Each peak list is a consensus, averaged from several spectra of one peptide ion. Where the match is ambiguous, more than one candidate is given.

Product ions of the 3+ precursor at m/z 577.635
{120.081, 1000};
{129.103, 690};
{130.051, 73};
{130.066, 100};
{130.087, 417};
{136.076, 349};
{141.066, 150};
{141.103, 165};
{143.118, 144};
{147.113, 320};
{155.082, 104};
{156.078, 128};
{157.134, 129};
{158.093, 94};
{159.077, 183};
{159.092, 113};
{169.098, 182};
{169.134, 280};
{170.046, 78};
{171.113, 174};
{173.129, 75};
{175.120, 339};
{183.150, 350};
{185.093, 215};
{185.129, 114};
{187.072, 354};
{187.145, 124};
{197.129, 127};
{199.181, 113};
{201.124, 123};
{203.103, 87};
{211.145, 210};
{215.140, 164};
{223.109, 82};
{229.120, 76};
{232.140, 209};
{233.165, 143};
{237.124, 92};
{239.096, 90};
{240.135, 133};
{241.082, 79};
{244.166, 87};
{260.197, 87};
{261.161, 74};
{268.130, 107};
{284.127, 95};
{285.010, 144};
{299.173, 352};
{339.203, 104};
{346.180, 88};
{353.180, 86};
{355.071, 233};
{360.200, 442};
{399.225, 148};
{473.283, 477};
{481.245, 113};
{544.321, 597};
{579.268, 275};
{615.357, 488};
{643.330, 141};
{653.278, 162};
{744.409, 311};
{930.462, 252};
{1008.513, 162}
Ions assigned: y1 (175.120) | y2 (232.140) | y3 (360.200) | y4 (473.283) | y5 (544.321) | y6 (615.357) | y7 (744.409) | y9 (930.462) | b2 (203.103) | y1-NH3 (158.093) | b2-H2O (185.093) | b4-H2O (399.225) | IQG internal (299.173)
Call: TTTIIDGVGEEAAIQGR, probability 99%
Molecular formula: C72H123N21O28 | Monoisotopic mass: 1729.8846 Da | Share of listed intensity explained: 30% | Cleavages seen: 9 of 16 | Protein: Chaperonin GroEL (groEL, P0A6F5)

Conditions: The sample under study is from Escherichia coli. Fragmentation: HCD.